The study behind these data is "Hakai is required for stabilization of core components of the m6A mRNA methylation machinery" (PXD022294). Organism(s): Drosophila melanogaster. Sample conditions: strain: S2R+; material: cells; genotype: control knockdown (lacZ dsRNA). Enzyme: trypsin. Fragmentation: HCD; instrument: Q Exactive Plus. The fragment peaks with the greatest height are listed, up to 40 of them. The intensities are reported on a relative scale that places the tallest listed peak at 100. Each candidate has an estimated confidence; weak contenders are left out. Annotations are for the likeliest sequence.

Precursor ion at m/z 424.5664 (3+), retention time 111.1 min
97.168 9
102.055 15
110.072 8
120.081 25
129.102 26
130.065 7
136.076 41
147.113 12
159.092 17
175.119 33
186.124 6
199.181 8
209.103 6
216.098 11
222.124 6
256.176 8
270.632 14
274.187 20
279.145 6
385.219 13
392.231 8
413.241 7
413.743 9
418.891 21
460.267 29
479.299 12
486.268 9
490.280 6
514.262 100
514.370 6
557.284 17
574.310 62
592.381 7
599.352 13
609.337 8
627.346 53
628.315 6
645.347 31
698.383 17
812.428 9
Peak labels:
102.055: immonium E
120.081: b2-17^2
159.092: immonium W
175.119: y1
222.124: y3-17^2
256.176: b2
274.187: y2
279.145: y4-17^2
385.219: b3
418.891: precursor-17^3
460.267: y3
486.268: a4
514.262: b4
557.284: y4-17
574.310: y4
599.352: a5
609.337: b5-18
627.346: b5
628.315: y5-17
645.347: y5
698.383: b6
812.428: b7
Best match: RVEELANWVR (confidence 0.99)
PTMs: none
Elemental formula: C56H90N18O16
Precursor mass error: -0.7 ppm
Share of listed intensity explained: 72%
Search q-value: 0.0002
Protein match: 5'-3' exoribonuclease 1 (pcm, E1JJR3)
Location: 984-993
Species: Drosophila melanogaster
Precursor neutral mass: 1270.677 Da